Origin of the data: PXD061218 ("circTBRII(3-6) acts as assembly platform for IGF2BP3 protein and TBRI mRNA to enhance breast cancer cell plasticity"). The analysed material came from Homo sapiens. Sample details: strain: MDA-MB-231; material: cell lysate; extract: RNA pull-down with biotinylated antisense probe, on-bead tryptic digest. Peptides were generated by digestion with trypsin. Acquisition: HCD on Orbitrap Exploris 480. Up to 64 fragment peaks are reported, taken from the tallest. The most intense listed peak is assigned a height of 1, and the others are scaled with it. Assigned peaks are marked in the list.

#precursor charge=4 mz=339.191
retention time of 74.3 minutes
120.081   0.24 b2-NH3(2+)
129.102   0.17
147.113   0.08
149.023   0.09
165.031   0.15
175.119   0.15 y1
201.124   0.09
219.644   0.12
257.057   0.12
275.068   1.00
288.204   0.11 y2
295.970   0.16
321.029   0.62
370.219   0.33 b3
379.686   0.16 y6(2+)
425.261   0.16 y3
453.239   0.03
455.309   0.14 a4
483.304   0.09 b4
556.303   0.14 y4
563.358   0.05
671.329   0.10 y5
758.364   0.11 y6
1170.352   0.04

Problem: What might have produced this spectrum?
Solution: RVNILSDMHLR (confidence 0.99)

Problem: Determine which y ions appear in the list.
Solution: y1, y2, y3, y4, y5 and y6.

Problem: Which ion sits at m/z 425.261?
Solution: mz=425.261; ion=y3; description=the last 3 residues (HLR), charge 1+